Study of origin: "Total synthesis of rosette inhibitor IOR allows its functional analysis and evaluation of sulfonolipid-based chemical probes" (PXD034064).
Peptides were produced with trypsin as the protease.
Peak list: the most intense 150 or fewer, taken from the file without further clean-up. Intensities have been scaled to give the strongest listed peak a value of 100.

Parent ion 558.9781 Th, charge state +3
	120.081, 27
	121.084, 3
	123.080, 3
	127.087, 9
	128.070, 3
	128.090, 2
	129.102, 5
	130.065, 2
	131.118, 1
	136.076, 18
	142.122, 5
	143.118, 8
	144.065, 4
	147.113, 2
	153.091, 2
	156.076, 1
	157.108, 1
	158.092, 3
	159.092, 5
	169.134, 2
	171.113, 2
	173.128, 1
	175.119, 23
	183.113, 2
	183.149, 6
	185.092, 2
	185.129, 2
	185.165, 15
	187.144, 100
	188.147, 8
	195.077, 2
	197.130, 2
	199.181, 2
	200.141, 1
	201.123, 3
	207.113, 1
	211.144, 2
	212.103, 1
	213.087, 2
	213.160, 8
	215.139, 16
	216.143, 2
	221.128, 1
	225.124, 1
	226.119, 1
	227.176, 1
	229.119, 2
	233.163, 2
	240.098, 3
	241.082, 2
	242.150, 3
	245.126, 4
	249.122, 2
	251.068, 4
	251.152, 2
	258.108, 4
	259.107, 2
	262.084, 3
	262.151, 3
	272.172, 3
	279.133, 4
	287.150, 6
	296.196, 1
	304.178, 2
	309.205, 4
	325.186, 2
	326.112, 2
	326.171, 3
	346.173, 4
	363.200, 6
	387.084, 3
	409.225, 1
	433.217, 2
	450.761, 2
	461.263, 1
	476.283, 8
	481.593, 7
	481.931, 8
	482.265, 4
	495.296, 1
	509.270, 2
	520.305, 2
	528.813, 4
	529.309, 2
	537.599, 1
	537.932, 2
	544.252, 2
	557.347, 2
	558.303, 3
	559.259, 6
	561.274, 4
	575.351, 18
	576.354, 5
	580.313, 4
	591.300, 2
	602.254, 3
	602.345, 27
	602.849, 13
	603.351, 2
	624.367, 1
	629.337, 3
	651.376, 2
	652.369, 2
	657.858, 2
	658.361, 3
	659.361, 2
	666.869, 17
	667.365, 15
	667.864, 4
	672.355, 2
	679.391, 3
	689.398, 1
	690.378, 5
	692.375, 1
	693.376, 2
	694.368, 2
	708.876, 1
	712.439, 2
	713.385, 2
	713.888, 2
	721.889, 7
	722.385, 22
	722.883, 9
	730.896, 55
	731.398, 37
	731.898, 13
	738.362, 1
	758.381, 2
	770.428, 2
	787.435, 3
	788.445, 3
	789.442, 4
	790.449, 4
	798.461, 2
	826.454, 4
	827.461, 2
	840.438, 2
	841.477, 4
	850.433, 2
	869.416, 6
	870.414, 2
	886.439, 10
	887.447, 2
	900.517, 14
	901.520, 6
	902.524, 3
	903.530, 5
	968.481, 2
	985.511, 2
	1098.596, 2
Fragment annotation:
187.14	a2
730.90	y12²⁺
731.40	y12²⁺ M+1
602.35	y10²⁺
120.08	immonium F
175.12	y1
722.39	y12-NH3²⁺
575.35	y5
666.87	y11²⁺
215.14	b2
185.17	int(VL-CO)
667.37	y11²⁺ M+1
900.52	y8
602.85	y10²⁺ M+1
731.90	y12²⁺ M+2
722.88	y12-NH3²⁺ M+1
188.15	a2 M+1
476.28	y4
213.16	int(VL)
721.89	y12-H2O²⁺
363.20	y3
901.52	y8 M+1
183.15	int(PL-CO)
690.38	y6
576.35	y5 M+1
258.11	int(QE)
528.81	y9²⁺
667.86	y11²⁺ M+2
245.13	y2-NH3
346.17	y3-NH3
561.27	int(QEFR)
201.12	int(LD-CO)
787.44	y13²⁺
262.15	y2
902.52	y8 M+2
326.17	b3-NH3
158.09	y1-NH3
240.10	int(QE-H2O)
121.08	immonium F M+1
242.15	int(LQ)
658.36	y11-NH3²⁺
450.76	y8²⁺
657.86	y11-H2O²⁺
758.38	b6-NH3
216.14	b2 M+1
211.14	int(PL)
603.35	y10²⁺ M+2
325.19	b3-H2O
433.22	int(EFR)
229.12	int(LD)
197.13	b2-H2O
304.18	int(FR)
157.11	y1-H2O
Assignment: TLQEFRPLDVLTSR
Confidence: 0.99
Molecular formula: C74H123N21O23
Theoretical neutral mass: 1673.9101 Da
Error: +1.4 ppm
Matched intensity: 67%
Cleavages seen: 12 of 13
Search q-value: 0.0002
Protein: NAD+ dependent glutamate dehydrogenase (PTSG_03508, F2U5T7)
Location: 999-1012
Protein's organism: Salpingoeca rosetta
Measured neutral mass: 1673.912 Da
Residues whose order the peaks leave open: P7-L8